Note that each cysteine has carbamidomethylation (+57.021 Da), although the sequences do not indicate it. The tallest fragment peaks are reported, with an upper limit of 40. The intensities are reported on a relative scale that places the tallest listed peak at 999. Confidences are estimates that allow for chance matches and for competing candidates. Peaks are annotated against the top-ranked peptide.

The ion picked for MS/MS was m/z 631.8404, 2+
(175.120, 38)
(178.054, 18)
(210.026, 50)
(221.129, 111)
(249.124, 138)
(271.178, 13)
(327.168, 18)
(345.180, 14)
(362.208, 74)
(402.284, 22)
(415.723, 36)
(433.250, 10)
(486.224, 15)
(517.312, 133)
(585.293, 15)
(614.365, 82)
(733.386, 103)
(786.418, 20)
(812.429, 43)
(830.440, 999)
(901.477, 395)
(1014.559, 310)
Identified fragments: 175.120 -> y1 | 517.312 -> y5 | 733.386 -> y7 | 830.440 -> y8 | 415.723 -> y8^2+ | 901.477 -> y9 | 1014.559 -> y10 | 249.124 -> b2 | 362.208 -> b3 | 433.250 -> b4 | 812.429 -> y8-18 | 221.129 -> a2 | 486.224 -> int PTDTA | 585.293 -> int PTDTAV
Sequence: TFLAPTDTAVAR
Chance of being right: 99%
Close rivals: n/a
Monoisotopic mass: 1261.6667 Da | Precursor mass error: -0.3 ppm | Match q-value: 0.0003 | Protein match: FAS1 domain-containing protein (CHLRE_17g745097v5, A0A2K3CS22) | Protein's organism: Chlamydomonas reinhardtii | Precursor neutral mass: 1261.666 Da

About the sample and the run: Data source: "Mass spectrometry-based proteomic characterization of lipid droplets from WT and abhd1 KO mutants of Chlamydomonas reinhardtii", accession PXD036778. Sample: Chlamydomonas reinhardtii. Experimental condition: material: isolated lipid droplets; treatment: nitrogen starvation; genotype: abhd1-1 knockout. Proteins were subjected to digestion with trypsin. Instrument: Q Exactive HF.